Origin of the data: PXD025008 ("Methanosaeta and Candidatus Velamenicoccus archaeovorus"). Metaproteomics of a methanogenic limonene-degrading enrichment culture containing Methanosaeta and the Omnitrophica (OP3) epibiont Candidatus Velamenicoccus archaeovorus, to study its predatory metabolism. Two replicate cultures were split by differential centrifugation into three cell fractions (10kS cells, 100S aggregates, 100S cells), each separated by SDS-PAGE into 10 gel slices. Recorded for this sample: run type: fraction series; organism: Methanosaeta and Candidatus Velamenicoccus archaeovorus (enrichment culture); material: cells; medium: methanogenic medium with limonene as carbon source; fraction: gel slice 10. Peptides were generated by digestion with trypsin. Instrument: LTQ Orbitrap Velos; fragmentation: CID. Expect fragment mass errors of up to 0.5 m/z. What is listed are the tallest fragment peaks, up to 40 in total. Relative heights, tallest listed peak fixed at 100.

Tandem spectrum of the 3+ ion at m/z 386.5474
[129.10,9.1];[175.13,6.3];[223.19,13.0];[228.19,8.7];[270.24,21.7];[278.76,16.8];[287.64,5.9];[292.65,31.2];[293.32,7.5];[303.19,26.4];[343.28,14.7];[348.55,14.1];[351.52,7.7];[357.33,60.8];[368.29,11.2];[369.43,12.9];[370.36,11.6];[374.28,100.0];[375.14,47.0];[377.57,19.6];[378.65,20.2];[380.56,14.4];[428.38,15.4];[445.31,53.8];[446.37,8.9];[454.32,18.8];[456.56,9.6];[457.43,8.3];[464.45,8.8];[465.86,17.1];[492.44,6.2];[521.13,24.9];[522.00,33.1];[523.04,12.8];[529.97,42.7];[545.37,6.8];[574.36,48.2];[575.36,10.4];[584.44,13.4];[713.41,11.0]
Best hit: VKDLQEAAQR (99%)
Mods: none | Formula: C48H84N16O17 | Calculated monoisotopic mass: 1156.6200 Da | Precursor mass error: +0.3 ppm | Bond coverage: 8 of 9 | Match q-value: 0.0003
Identified fragments: y1 175.13, y4²⁺ 223.19, b2 228.19, y5-H2O²⁺ 278.76, y5²⁺ 287.64, b5²⁺ 292.65, y2 303.19, b3 343.28, b6²⁺ 357.33, y3 374.28, prec-H2O³⁺ 380.56, y4 445.31, y4 isotope 446.37, y8²⁺ 465.86, b9²⁺ 492.44, y9²⁺ 529.97, y5 574.36, y5 isotope 575.36, b5 584.44, b6 713.41